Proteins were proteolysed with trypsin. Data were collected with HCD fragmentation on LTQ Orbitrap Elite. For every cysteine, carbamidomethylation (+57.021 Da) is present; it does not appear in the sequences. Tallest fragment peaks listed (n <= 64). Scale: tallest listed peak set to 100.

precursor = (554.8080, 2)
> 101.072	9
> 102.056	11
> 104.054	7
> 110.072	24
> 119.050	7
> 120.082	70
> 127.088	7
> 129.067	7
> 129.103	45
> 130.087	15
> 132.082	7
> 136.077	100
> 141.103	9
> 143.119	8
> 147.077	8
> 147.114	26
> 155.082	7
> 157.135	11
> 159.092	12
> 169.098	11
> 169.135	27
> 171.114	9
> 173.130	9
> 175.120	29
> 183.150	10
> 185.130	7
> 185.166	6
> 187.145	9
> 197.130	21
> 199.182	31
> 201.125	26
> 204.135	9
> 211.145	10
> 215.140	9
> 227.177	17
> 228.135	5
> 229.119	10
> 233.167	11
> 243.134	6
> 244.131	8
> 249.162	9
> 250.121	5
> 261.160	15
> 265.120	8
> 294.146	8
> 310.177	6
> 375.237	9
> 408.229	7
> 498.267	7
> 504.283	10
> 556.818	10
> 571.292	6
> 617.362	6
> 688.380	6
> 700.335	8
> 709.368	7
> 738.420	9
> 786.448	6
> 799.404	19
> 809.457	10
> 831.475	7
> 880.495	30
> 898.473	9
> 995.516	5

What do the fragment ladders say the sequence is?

A neutral mass of 1107.601 Da follows from the precursor at m/z 554.8080 with charge 2+.

We read the y series from the C-terminus, starting from water plus a proton (19.018):
y1 147.114: +128.096 = K
y2 204.135: +57.021 = G
y3 261.160: +57.025 = G
y4 408.229: +147.069 = F
y5 571.292: +163.063 = Y
y6 700.335: +129.043 = E
y7 799.404: +99.069 = V
y8 898.473: +99.069 = V
MH+ exceeds the last y ion by 210.14, corresponding to a gap that fits L/I + P (order open)

These steps get as far as {210.14}VVEYFGGK, leaving the gaps open.

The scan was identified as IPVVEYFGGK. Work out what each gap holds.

210.14 = IP (calculated 210.137)
The whole peptide comes to 1107.596 Da, against 1107.601 measured.

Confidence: 99%
Interpreted peaks: 102.056 [imm(E)] | 120.082 [imm(F)] | 129.103 [y1-H2O] | 130.087 [y1-NH3] | 136.077 [imm(Y)] | 147.114 [y1] | 183.150 [a2] | 204.135 [y2] | 211.145 [b2] | 244.131 [y3-NH3] | 261.160 [y3] | 408.229 [y4] | 498.267 [y9^2+] | 571.292 [y5] | 700.335 [y6] | 799.404 [y7] | 898.473 [y8]
Likely interfering peptide: LLAASYLISR, charge 2, m/z 553.84; its peaks: 175.120 [y1] | 227.177 [b2] | 375.237 [y3] | 738.420 [y6] | 809.457 [y7] | 880.495 [y8]